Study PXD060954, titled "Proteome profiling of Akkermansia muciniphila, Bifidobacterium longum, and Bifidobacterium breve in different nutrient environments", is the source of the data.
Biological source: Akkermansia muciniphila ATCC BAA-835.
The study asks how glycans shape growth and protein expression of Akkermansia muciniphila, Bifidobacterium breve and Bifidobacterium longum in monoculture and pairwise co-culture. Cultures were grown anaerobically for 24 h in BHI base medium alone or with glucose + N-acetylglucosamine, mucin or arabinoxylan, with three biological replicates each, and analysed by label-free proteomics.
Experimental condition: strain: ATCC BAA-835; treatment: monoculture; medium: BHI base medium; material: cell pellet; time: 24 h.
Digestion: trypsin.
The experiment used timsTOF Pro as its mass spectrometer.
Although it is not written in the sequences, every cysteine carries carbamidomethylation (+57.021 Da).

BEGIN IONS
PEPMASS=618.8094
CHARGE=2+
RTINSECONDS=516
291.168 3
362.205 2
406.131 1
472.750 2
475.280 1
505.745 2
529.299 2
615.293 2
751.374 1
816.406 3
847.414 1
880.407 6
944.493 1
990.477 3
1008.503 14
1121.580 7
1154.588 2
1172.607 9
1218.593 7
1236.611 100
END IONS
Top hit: DIKEEM(+15.99)IASGK
Chance of being right: 98%
Mods: oxidation on M6
Calculated monoisotopic mass: 1235.6068 Da
Intensity explained: 84%
Bond coverage: 8 of 10
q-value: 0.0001
Source protein: Type II secretion system protein E (Amuc_1585, B2ULL8)
Protein positions: 23-33
Annotation: 291.17: y3, 362.21: y4, 475.28: y5, 615.29: b5, 751.37: y7, 816.41: y8-CH4SO, 880.41: y8, 990.48: y9-H2O, 1008.50: y9, 1121.58: y10, 1236.61: precursor